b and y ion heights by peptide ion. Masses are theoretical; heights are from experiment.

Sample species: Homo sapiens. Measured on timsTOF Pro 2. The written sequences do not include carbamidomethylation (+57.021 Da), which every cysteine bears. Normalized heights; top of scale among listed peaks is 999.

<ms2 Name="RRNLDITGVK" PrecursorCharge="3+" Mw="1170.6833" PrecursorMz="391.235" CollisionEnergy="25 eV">
<data>
  <Peak x="328.185" intensity="739" assignment="b5²⁺"/>
  <Peak x="384.727" intensity="655" assignment="b6²⁺"/>
  <Peak x="404.250" intensity="235" assignment="y4"/>
  <Peak x="435.251" intensity="387" assignment="b7²⁺"/>
  <Peak x="463.762" intensity="999" assignment="b8²⁺"/>
  <Peak x="513.296" intensity="508" assignment="b9²⁺"/>
  <Peak x="540.336" intensity="126" assignment="b4"/>
  <Peak x="655.363" intensity="192" assignment="b5"/>
  <Peak x="926.517" intensity="66" assignment="b8"/>
</data>
</ms2>

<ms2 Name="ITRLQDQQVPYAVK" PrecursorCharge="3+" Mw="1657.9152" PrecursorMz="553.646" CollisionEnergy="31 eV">
<data>
  <Peak x="215.139" intensity="37" assignment="b2"/>
  <Peak x="289.171" intensity="481" assignment="y5²⁺"/>
  <Peak x="317.218" intensity="501" assignment="y3"/>
  <Peak x="364.208" intensity="840" assignment="b6²⁺"/>
  <Peak x="371.240" intensity="265" assignment="b3"/>
  <Peak x="428.238" intensity="469" assignment="b7²⁺"/>
  <Peak x="480.282" intensity="693" assignment="y4"/>
  <Peak x="484.324" intensity="457" assignment="b4"/>
  <Peak x="492.267" intensity="709" assignment="b8²⁺"/>
  <Peak x="577.334" intensity="999" assignment="y5"/>
  <Peak x="588.306" intensity="241" assignment="y10²⁺"/>
  <Peak x="590.328" intensity="583" assignment="b10²⁺"/>
  <Peak x="612.383" intensity="339" assignment="b5"/>
  <Peak x="676.403" intensity="290" assignment="y6"/>
  <Peak x="722.899" intensity="514" assignment="y12²⁺"/>
  <Peak x="727.410" intensity="966" assignment="b6"/>
  <Peak x="773.423" intensity="387" assignment="y13²⁺"/>
  <Peak x="804.461" intensity="232" assignment="y7"/>
  <Peak x="855.468" intensity="428" assignment="b7"/>
  <Peak x="932.520" intensity="257" assignment="y8"/>
  <Peak x="983.527" intensity="819" assignment="b8"/>
  <Peak x="1082.595" intensity="277" assignment="b9"/>
</data>
</ms2>

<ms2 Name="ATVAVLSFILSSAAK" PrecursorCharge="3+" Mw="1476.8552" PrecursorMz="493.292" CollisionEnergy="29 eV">
<data>
  <Peak x="289.187" intensity="999" assignment="y3"/>
  <Peak x="463.251" intensity="924" assignment="y5"/>
  <Peak x="576.335" intensity="716" assignment="y6"/>
  <Peak x="689.419" intensity="500" assignment="y7"/>
  <Peak x="836.488" intensity="549" assignment="y8"/>
  <Peak x="923.520" intensity="524" assignment="y9"/>
</data>
</ms2>

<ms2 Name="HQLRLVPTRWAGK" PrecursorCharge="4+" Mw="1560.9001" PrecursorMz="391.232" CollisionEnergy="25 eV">
<data>
  <Peak x="266.125" intensity="47" assignment="b2"/>
  <Peak x="268.159" intensity="999" assignment="b4²⁺"/>
  <Peak x="275.171" intensity="378" assignment="y3"/>
  <Peak x="324.701" intensity="527" assignment="b5²⁺"/>
  <Peak x="359.703" intensity="540" assignment="y6²⁺"/>
  <Peak x="374.235" intensity="438" assignment="b6²⁺"/>
  <Peak x="379.209" intensity="255" assignment="b3"/>
  <Peak x="408.230" intensity="115" assignment="y7²⁺"/>
  <Peak x="461.251" intensity="642" assignment="y4"/>
  <Peak x="473.285" intensity="769" assignment="b8²⁺"/>
  <Peak x="535.310" intensity="293" assignment="b4"/>
  <Peak x="551.336" intensity="536" assignment="b9²⁺"/>
  <Peak x="617.352" intensity="374" assignment="y5"/>
  <Peak x="648.394" intensity="617" assignment="b5"/>
  <Peak x="648.899" intensity="395" assignment="y11²⁺"/>
  <Peak x="718.399" intensity="761" assignment="y6"/>
  <Peak x="747.462" intensity="327" assignment="b6"/>
  <Peak x="815.452" intensity="523" assignment="y7"/>
</data>
</ms2>

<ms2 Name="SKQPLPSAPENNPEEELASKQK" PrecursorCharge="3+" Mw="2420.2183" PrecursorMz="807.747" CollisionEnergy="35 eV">
<data>
  <Peak x="216.134" intensity="799" assignment="b2"/>
  <Peak x="344.193" intensity="766" assignment="b3"/>
  <Peak x="554.330" intensity="633" assignment="b5"/>
  <Peak x="561.336" intensity="386" assignment="y5"/>
  <Peak x="579.804" intensity="519" assignment="y10²⁺"/>
  <Peak x="632.320" intensity="599" assignment="b12²⁺"/>
  <Peak x="674.420" intensity="446" assignment="y6"/>
  <Peak x="745.368" intensity="759" assignment="b14²⁺"/>
  <Peak x="806.894" intensity="166" assignment="y14²⁺"/>
  <Peak x="809.452" intensity="593" assignment="b8"/>
  <Peak x="932.505" intensity="166" assignment="y8"/>
  <Peak x="934.455" intensity="786" assignment="y17²⁺"/>
  <Peak x="966.471" intensity="999" assignment="b18²⁺"/>
  <Peak x="1035.547" intensity="146" assignment="b10"/>
  <Peak x="1039.524" intensity="686" assignment="y19²⁺"/>
  <Peak x="1061.547" intensity="513" assignment="y9"/>
  <Peak x="1074.034" intensity="380" assignment="b20²⁺"/>
  <Peak x="1103.553" intensity="606" assignment="y20²⁺"/>
  <Peak x="1158.600" intensity="779" assignment="y10"/>
  <Peak x="1263.633" intensity="759" assignment="b12"/>
  <Peak x="1386.686" intensity="320" assignment="y12"/>
</data>
</ms2>